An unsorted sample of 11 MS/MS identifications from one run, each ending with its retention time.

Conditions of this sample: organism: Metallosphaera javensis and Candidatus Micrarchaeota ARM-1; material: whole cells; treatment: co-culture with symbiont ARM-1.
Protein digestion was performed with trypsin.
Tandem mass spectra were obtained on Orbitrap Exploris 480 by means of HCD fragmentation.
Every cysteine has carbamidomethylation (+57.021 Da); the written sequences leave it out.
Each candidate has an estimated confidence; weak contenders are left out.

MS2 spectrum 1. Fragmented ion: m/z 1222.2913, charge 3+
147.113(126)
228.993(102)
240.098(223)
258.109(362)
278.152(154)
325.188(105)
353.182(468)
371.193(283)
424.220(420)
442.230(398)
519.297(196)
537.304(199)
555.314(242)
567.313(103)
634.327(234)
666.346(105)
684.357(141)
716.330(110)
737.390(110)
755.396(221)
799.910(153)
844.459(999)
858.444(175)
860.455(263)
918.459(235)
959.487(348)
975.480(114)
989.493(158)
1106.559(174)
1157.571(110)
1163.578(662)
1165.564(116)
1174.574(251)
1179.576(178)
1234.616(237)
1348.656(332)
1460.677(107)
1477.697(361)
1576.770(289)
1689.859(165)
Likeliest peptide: EQLAIEAYANALESLVM[Oxidation]ILVENAGFDPIDQLMK
How sure: 99%
Assignments:
| m/z | ion |
|---|---|
| 147.113 | y1 |
| 278.152 | y2 |
| 519.297 | y4 |
| 634.327 | y5 |
| 844.459 | y7 |
| 959.487 | y8 |
| 1106.559 | y9 |
| 1163.578 | y10 |
| 1234.616 | y11 |
| 1348.656 | y12 |
| 1477.697 | y13 |
| 1576.770 | y14 |
| 1689.859 | y15 |
| 258.109 | b2 |
| 371.193 | b3 |
| 442.230 | b4 |
| 555.314 | b5 |
| 684.357 | b6 |
| 755.396 | b7 |
| 918.459 | b8 |
| 989.493 | b9 |
| 1174.574 | b11 |
| 1460.677 | y13-NH3 |
| 240.098 | b2-H2O |
| 353.182 | b3-H2O |
| 424.220 | b4-H2O |
| 537.304 | b5-H2O |
| 666.346 | b6-H2O |
| 737.390 | b7-H2O |
| 567.313 | PIDQL internal |
RT (min): 83.7

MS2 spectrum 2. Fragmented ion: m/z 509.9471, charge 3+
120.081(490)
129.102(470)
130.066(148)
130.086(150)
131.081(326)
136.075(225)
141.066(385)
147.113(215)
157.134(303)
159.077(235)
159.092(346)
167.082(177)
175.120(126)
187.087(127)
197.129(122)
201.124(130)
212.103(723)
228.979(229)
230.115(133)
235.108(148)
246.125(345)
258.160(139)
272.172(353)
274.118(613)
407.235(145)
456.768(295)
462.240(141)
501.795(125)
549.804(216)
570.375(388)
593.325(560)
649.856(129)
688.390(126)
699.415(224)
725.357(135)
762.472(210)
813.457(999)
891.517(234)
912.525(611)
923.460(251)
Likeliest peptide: GTALSWVNEGLKPR
How sure: 99%
Assignments:
| m/z | ion |
|---|---|
| 175.120 | y1 |
| 272.172 | y2 |
| 570.375 | y5 |
| 699.415 | y6 |
| 813.457 | y7 |
| 407.235 | y7++ |
| 912.525 | y8 |
| 456.768 | y8++ |
| 549.804 | y9++ |
| 593.325 | y10++ |
| 159.077 | b2 |
| 230.115 | b3 |
| 141.066 | b2-H2O |
| 212.103 | b3-H2O |
| 131.081 | a2 |
| 201.124 | LS internal |
| 246.125 | SW-CO internal |
| 274.118 | SW internal |
| 159.092 | imm W |
RT (min): 44.1

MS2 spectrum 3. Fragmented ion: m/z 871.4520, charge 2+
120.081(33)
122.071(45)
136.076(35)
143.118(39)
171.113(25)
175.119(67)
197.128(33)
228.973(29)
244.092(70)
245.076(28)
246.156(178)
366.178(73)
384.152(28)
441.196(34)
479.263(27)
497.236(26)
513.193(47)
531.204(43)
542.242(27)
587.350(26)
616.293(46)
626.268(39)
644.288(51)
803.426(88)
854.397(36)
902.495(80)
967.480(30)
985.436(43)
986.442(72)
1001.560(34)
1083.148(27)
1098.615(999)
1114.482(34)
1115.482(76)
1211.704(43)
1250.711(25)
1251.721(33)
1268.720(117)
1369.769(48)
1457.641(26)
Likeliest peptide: AGDETGLPVVSEILDAR
How sure: 99%
Assignments:
| m/z | ion |
|---|---|
| 175.119 | y1 |
| 246.156 | y2 |
| 587.350 | y5 |
| 803.426 | y7 |
| 902.495 | y8 |
| 1001.560 | y9 |
| 1098.615 | y10 |
| 1211.704 | y11 |
| 1268.720 | y12 |
| 1369.769 | y13 |
| 244.092 | b3 |
| 531.204 | b6 |
| 644.288 | b7 |
| 1250.711 | y12-H2O |
| 513.193 | b6-H2O |
| 616.293 | a7 |
| 143.118 | GL-CO internal |
| 171.113 | GL internal |
| 197.128 | PV internal |
| 245.076 | DE internal |
| 1251.721 | y12-H2O isotope |
RT (min): 74.8

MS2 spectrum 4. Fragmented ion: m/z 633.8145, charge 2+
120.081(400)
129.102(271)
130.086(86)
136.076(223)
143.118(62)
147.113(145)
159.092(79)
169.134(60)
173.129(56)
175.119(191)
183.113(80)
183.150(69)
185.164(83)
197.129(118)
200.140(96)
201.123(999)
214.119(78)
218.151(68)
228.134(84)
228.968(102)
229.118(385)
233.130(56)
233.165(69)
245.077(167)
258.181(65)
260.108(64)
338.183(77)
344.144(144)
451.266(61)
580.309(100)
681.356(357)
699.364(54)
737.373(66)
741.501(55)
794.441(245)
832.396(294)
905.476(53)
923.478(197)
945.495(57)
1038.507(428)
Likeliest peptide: DLDELTEIYR
How sure: 99%
Assignments:
| m/z | ion |
|---|---|
| 175.119 | y1 |
| 338.183 | y2 |
| 451.266 | y3 |
| 580.309 | y4 |
| 681.356 | y5 |
| 794.441 | y6 |
| 923.478 | y7 |
| 1038.507 | y8 |
| 229.118 | b2 |
| 344.144 | b3 |
| 905.476 | y7-H2O |
| 201.123 | a2 |
| 245.077 | DE internal |
| 136.076 | imm Y |
RT (min): 63.1

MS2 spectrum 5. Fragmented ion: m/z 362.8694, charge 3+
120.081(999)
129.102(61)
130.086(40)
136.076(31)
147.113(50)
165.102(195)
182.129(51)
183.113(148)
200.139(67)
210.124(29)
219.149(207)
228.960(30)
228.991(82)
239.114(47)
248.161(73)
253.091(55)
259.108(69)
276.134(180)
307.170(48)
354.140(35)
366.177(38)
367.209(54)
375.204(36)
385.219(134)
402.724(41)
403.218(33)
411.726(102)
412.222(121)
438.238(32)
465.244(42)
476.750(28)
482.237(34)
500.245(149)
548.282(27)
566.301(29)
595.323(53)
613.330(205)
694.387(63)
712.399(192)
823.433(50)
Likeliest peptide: VFQVLDHTK
How sure: 99%
Assignments:
| m/z | ion |
|---|---|
| 147.113 | y1 |
| 248.161 | y2 |
| 385.219 | y3 |
| 500.245 | y4 |
| 613.330 | y5 |
| 307.170 | y5++ |
| 712.399 | y6 |
| 375.204 | b3 |
| 129.102 | y1-H2O |
| 130.086 | y1-NH3 |
| 367.209 | y3-H2O |
| 482.237 | y4-H2O |
| 595.323 | y5-H2O |
| 694.387 | y6-H2O |
| 823.433 | y7-NH3 |
| 411.726 | y7-H2O++ |
| 412.222 | y7-NH3++ |
| 219.149 | a2 |
| 239.114 | HT internal |
| 253.091 | DH internal |
| 276.134 | FQ internal |
| 354.140 | DHT internal |
| 366.177 | LDH internal |
| 465.244 | VLDH internal |
| 120.081 | imm F |
RT (min): 27.9

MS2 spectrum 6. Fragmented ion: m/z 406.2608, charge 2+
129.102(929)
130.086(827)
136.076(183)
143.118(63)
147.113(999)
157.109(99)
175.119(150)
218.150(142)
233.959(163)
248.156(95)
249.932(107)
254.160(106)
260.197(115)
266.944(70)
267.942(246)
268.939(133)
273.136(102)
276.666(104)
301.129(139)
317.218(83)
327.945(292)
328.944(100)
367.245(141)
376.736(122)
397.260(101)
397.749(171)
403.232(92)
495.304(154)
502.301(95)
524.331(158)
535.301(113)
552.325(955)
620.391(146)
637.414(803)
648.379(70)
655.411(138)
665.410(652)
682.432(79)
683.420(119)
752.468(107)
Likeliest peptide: RPLQGLK
How sure: 99%
Assignments:
| m/z | ion |
|---|---|
| 147.113 | y1 |
| 260.197 | y2 |
| 317.218 | y3 |
| 655.411 | y6 |
| 254.160 | b2 |
| 367.245 | b3 |
| 495.304 | b4 |
| 248.156 | b4++ |
| 552.325 | b5 |
| 276.666 | b5++ |
| 665.410 | b6 |
| 129.102 | y1-H2O |
| 130.086 | y1-NH3 |
| 535.301 | b5-NH3 |
| 648.379 | b6-NH3 |
| 524.331 | a5 |
| 637.414 | a6 |
| 397.260 | prec-H2O++ |
| 397.749 | prec-NH3++ |
RT (min): 18.6

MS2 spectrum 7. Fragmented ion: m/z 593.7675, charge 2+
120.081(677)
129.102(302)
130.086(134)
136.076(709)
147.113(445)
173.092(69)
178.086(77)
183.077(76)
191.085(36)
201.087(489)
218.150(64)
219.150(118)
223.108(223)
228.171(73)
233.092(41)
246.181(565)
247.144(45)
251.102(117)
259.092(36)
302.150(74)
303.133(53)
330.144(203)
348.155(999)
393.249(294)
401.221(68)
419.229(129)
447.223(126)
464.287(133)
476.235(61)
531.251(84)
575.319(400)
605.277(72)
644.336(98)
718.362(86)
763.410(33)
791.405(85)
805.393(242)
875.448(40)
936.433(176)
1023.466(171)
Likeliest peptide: YSMSLEEEAK
How sure: 99%
Assignments:
| m/z | ion |
|---|---|
| 147.113 | y1 |
| 218.150 | y2 |
| 476.235 | y4 |
| 605.277 | y5 |
| 718.362 | y6 |
| 805.393 | y7 |
| 936.433 | y8 |
| 1023.466 | y9 |
| 251.102 | b2 |
| 129.102 | y1-H2O |
| 130.086 | y1-NH3 |
| 233.092 | b2-H2O |
| 223.108 | a2 |
| 136.076 | imm Y |
RT (min): 33.3

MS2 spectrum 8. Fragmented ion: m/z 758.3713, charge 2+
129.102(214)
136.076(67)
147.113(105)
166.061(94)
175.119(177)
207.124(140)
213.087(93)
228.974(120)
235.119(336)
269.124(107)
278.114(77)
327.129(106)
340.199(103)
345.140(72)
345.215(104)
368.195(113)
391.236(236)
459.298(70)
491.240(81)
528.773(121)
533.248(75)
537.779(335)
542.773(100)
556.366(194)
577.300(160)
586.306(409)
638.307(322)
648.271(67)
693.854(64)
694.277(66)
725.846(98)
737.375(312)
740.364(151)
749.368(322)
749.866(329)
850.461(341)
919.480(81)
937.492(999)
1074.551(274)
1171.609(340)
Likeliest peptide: ETNPHSLVFMQGR
How sure: 99%
Assignments:
| m/z | ion |
|---|---|
| 175.119 | y1 |
| 491.240 | y4 |
| 638.307 | y5 |
| 737.375 | y6 |
| 850.461 | y7 |
| 937.492 | y8 |
| 1074.551 | y9 |
| 537.779 | y9++ |
| 1171.609 | y10 |
| 586.306 | y10++ |
| 693.854 | y12++ |
| 345.140 | b3 |
| 919.480 | y8-H2O |
| 528.773 | y9-H2O++ |
| 577.300 | y10-H2O++ |
| 213.087 | b2-H2O |
| 327.129 | b3-H2O |
| 648.271 | b6-H2O |
| 749.368 | prec-H2O++ |
| 207.124 | PH-CO internal |
| 235.119 | PH internal |
| 749.866 | prec-H2O++ isotope |
RT (min): 34.1

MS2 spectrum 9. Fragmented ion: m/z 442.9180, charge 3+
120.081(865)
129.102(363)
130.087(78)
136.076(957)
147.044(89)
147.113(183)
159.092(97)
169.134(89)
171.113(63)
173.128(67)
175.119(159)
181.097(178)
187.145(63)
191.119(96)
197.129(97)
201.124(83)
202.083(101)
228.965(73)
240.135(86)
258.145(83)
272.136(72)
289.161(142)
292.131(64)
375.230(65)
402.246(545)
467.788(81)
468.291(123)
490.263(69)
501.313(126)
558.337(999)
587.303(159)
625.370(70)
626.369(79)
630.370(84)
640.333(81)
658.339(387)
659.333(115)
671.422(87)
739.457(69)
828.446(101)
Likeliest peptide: YQTPVIHLVEK
How sure: 99%
Assignments:
| m/z | ion |
|---|---|
| 147.113 | y1 |
| 375.230 | y3 |
| 625.370 | y5 |
| 467.788 | y8++ |
| 292.131 | b2 |
| 129.102 | y1-H2O |
| 130.087 | y1-NH3 |
| 258.145 | y2-H2O |
| 136.076 | imm Y |
RT (min): 37.7

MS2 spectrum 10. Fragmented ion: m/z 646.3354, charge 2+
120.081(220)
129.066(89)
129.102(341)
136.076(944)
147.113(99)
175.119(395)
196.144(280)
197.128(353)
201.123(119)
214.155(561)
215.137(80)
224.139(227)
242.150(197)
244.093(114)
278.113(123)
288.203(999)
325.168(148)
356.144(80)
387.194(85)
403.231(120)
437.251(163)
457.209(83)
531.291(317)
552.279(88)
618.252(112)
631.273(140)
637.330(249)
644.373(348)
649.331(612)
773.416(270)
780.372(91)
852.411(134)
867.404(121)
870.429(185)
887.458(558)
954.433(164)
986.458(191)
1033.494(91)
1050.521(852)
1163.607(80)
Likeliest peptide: QLYNEIQDIR
How sure: 99%
Assignments:
| m/z | ion |
|---|---|
| 175.119 | y1 |
| 288.203 | y2 |
| 403.231 | y3 |
| 531.291 | y4 |
| 644.373 | y5 |
| 773.416 | y6 |
| 887.458 | y7 |
| 1050.521 | y8 |
| 1163.607 | y9 |
| 242.150 | b2 |
| 870.429 | y7-NH3 |
| 1033.494 | y8-NH3 |
| 224.139 | b2-H2O |
| 631.273 | b5-NH3 |
| 986.458 | b8-H2O |
| 214.155 | a2 |
| 637.330 | prec-H2O++ |
| 244.093 | NE internal |
| 278.113 | YN internal |
| 136.076 | imm Y |
Probable co-eluting peptide: EGISKPEEISSMPDVYR, charge 3, m/z 646.32; its peaks: y3 437.251, y4 552.279, y5 649.331, y6 780.372, y7 867.404, y8 954.433
RT (min): 43.6

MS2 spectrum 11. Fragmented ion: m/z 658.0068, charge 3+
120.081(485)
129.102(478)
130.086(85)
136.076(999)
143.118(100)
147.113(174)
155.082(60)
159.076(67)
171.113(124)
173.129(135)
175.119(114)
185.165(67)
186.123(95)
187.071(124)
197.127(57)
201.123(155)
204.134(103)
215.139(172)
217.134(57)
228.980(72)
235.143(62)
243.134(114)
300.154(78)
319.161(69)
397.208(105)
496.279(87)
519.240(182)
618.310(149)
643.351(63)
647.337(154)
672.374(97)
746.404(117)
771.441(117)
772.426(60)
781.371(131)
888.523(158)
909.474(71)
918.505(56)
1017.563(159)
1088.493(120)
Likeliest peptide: KFPGLEVLGSYYVAEDGK
How sure: 99%
Assignments:
| m/z | ion |
|---|---|
| 147.113 | y1 |
| 204.134 | y2 |
| 319.161 | y3 |
| 519.240 | y5 |
| 618.310 | y6 |
| 781.371 | y7 |
| 1088.493 | y10 |
| 672.374 | b6 |
| 771.441 | b7 |
| 129.102 | y1-H2O |
| 130.086 | y1-NH3 |
| 186.123 | y2-H2O |
| 143.118 | GL-CO internal |
| 155.082 | PG internal |
| 171.113 | GL internal |
| 215.139 | LE-CO internal |
| 243.134 | LE internal |
| 300.154 | GLE internal |
| 397.208 | PGLE internal |
| 496.279 | PGLEV internal |
| 120.081 | imm F |
| 136.076 | imm Y |
RT (min): 62.2